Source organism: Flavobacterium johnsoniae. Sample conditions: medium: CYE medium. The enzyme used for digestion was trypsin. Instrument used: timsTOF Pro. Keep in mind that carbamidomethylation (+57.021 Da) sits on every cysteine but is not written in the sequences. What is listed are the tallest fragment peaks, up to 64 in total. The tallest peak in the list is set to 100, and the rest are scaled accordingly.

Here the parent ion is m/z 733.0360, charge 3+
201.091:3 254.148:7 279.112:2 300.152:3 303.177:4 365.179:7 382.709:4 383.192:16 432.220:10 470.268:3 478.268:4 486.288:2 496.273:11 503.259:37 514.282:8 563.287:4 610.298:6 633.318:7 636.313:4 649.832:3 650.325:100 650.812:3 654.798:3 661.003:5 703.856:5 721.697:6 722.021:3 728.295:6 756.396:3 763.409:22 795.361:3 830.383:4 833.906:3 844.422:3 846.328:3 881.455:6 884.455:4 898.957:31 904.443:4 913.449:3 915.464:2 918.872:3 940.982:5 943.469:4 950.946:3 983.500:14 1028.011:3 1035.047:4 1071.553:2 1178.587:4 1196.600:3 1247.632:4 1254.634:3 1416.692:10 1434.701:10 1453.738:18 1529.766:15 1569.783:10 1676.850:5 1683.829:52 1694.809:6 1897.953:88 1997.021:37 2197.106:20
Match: EAVTINDRPFAGYLFAEAGR
Confidence: high, 99%
Molecular formula: C99H149N27O30
Explained intensity: 77%
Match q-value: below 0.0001
Source protein: Lipid A deacylase LpxR family protein (SAMN05444388_111132, A0A1M5TH62)
Taxon: Flavobacterium johnsoniae
Matched peaks:
* 300.15 = b3
* 303.18 = y3
* 383.19 = b4-H2O
* 432.22 = y4
* 486.29 = a5
* 496.27 = b5-H2O
* 503.26 = y5
* 514.28 = b5
* 563.29 = b10-H2O 2+
* 633.32 = y17 3+
* 649.83 = y12 2+
* 650.33 = y6
* 763.41 = y7
* 833.91 = y15-NH3 2+
* 881.46 = b8-H2O
* 898.96 = y16 2+
* 983.50 = y9
* 1196.60 = b11-H2O
* 1416.69 = b13-H2O
* 1434.70 = b13
* 1529.77 = b14-H2O
* 1569.78 = y14
* 1676.85 = b15-H2O
* 1683.83 = y15
* 1897.95 = y17
* 1997.02 = y18
* 2197.11 = prec